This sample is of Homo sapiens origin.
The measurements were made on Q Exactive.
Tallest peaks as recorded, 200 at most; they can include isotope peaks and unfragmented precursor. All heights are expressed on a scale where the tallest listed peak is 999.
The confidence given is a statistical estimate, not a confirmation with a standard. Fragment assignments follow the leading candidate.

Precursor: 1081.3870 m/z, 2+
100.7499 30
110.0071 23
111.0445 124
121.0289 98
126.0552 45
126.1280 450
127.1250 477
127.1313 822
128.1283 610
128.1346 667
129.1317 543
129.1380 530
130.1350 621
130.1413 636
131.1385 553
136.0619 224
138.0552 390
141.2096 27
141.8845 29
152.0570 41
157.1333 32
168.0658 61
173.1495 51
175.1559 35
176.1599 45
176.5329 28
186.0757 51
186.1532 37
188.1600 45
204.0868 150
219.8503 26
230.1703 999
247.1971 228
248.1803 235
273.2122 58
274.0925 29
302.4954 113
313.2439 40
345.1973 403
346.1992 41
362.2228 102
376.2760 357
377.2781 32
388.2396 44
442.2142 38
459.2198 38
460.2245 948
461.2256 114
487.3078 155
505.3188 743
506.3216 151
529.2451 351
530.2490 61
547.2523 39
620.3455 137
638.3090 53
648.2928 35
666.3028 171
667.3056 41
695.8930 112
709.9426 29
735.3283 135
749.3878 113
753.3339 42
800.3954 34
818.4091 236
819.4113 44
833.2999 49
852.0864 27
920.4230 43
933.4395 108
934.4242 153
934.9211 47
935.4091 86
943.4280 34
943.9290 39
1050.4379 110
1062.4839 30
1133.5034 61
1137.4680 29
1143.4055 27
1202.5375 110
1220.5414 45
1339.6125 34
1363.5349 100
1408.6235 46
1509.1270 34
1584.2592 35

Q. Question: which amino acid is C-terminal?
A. K, that is, lysine.

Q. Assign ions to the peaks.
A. 126.1280: reporter ion; 127.1250: reporter ion; 127.1313: reporter ion; 128.1283: reporter ion; 128.1346: reporter ion; 129.1317: reporter ion; 129.1380: reporter ion; 130.1350: reporter ion; 130.1413: reporter ion; 131.1385: reporter ion; 230.1703: tag ion; 345.1973: b1; 346.1992: b1 13C; 376.2760: y1; 377.2781: y1 13C; 442.2142: b2-H2O; 460.2245: b2; 461.2256: b2 13C; 487.3078: y2-H2O; 505.3188: y2; 506.3216: y2 13C; 529.2451: b3-H3PO4; 530.2490: b3-H3PO4 13C; 620.3455: y3; 666.3028: b4-H3PO4; 667.3056: b4-H3PO4 13C; 749.3878: y4; 818.4091: y5-H3PO4; 819.4113: y5-H3PO4 13C; 833.2999: b5-H3PO4; 933.4395: y6-H3PO4; 1062.4839: y7-H3PO4

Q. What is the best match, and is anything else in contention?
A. (+229.16)-DDS(+79.97)HS(+79.97)AEDS(+79.97)EDEK(+229.16) (0.99)